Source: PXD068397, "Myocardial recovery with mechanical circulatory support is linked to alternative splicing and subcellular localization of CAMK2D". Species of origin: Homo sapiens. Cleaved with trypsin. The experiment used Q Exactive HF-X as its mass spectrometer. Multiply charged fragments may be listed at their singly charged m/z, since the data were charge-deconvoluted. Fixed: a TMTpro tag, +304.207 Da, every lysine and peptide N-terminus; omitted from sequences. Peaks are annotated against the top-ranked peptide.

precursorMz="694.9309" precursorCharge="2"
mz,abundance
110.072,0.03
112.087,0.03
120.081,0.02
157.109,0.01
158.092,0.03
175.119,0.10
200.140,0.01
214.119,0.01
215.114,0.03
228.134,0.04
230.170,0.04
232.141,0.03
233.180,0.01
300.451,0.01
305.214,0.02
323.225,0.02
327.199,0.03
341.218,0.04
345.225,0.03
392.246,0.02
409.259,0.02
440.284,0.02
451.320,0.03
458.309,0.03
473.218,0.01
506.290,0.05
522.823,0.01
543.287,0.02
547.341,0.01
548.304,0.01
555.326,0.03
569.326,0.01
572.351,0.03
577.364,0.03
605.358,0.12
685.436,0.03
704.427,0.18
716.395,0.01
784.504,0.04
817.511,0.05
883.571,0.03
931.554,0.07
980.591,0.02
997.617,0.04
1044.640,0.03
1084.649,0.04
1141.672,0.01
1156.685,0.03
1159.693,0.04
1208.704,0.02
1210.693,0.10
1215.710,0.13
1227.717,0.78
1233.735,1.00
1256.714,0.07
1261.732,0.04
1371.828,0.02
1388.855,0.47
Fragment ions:
y1 +R: 175.119
y2 +G: 232.141
y3 +I: 345.225
y4 +L: 458.309
y5 +N: 572.351
y6 +I: 685.436
y7 +V: 784.504
y8 +V: 883.571
y9 +N: 997.617
b1 +S: 392.246
b2 +N: 506.290
b3 +V: 605.358
b4 +V: 704.427
b5 +I: 817.511
b6 +N: 931.554
b7 +L: 1044.640
y1-18: 157.109
y1-17: 158.092
y2-17: 215.114
y5-17: 555.326
y9-17: 980.591
a3: 577.364
parent: 1388.855
internal INL: 341.218
internal VINL: 440.284
immonium R-17: 112.087
intact tag: 305.214
Interpretation: SNVVINLIGR - 0.99
Modified residues: only the fixed ones | Calculated mass: 1387.8472 Da | Mass error: +0.0 ppm | Explained intensity: 38% | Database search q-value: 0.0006 | Protein: NADH dehydrogenase [ubiquinone] 1 alpha subcomplex subunit 9, mitochondrial (NDUFA9, Q16795) | Protein's organism: Homo sapiens | Order not shown by the fragments: none